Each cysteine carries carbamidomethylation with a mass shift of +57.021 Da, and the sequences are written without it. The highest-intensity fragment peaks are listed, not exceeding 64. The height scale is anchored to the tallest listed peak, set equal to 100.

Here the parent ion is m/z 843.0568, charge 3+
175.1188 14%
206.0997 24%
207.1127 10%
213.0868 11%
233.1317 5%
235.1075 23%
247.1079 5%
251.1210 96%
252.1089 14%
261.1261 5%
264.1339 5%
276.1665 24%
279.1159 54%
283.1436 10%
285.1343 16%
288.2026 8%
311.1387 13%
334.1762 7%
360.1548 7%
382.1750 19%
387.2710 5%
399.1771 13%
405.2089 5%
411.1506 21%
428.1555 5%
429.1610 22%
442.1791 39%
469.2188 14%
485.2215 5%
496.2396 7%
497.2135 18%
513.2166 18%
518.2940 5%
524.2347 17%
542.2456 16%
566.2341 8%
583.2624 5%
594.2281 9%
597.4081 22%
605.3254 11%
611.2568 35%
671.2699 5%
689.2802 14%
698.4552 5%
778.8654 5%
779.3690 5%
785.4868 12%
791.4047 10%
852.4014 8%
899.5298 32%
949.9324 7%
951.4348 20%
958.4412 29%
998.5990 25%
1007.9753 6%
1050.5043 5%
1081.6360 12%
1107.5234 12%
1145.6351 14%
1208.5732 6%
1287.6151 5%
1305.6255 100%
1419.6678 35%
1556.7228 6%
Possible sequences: {"MFYAVPDFHNPTGVCWSLETR": 0.99}
Mods: only the fixed ones
Calculated mass: 2526.1460 Da
Precursor mass error: +1.0 ppm
Explained intensity: 69%
Bonds covered: 18 of 20
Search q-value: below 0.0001
From protein: Aminotransferase (VSAL_II0078, B6EQ64)
Location: 157-177
Organism: Aliivibrio salmonicida
Fragment annotation:
mz,ion
175.1188,y1 +R
276.1665,y2 +T
405.2089,y3 +E
518.2940,y4 +L
605.3254,y5 +S
791.4047,y6 +W
951.4348,y7 +C
1050.5043,y8 +V
1107.5234,y9 +G
1208.5732,y10 +T
1305.6255,y11 +P
1419.6678,y12 +N
1556.7228,y13 +H
778.8654,y13 2+
852.4014,y14 2+ +F
958.4412,y16 2+ +PD
1007.9753,y17 2+ +V
279.1159,b2 +MF
442.1791,b3 +Y
513.2166,b4 +A
1287.6151,y11-H2O
949.9324,y16-NH3 2+
251.1210,a2
485.2215,a4
207.1127,int. YA-CO
213.0868,int. PD
235.1075,int. YA
252.1089,int. HN
283.1436,int. FY-CO
285.1343,int. FH
311.1387,int. FY
334.1762,int. YAV
360.1548,int. PDF
382.1750,int. FYA
399.1771,int. FHN
497.2135,int. PDFH
611.2568,int. PDFHN
779.3690,y13 2+ iso1

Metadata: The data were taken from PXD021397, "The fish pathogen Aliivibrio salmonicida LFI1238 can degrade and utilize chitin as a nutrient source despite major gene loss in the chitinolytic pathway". The material is from Aliivibrio salmonicida LFI1238. The sample: strain: LFI1238; medium: minimal medium with 1% beta-chitin as sole carbon source; time: mid-exponential phase. Digest: trypsin. Setup: Q Exactive, HCD.